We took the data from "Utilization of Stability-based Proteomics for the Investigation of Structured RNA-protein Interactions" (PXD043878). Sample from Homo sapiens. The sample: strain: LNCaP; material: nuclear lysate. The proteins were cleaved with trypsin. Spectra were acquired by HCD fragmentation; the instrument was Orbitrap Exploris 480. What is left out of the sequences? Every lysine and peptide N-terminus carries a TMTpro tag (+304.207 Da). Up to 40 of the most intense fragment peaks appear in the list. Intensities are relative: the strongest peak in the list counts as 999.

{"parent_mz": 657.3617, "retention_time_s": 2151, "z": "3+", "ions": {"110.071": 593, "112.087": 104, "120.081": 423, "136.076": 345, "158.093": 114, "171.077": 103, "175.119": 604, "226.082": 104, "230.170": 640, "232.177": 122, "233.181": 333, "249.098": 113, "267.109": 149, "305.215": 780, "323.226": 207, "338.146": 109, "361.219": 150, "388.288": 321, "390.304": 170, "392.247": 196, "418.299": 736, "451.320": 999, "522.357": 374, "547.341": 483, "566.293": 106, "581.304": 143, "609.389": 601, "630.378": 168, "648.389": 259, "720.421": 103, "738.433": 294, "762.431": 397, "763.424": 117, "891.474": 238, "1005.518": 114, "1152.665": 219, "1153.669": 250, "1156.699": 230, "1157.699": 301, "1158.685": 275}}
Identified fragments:
mz,ion
305.215,tag ion
390.304,a1
418.299,b1
451.320,y1
522.357,y2
547.341,b2
609.389,y3
630.378,b3-H2O
648.389,b3
720.421,y4-H2O
738.433,y4
762.431,b4
891.474,b5
1005.518,b6
Top candidate: IETNENNLESAK (99%)
Modifications: only the fixed ones
Chemical formula: C71[13C]14H142N18[15N]4O30
Matched intensity: 47%
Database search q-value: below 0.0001
Protein: Cytoskeleton-associated protein 4 (CKAP4, Q07065)
Position in protein: 567-578
Taxon: Homo sapiens
Neutral mass: 1969.063 Da
Order not fixed by the main ion series: N7-L8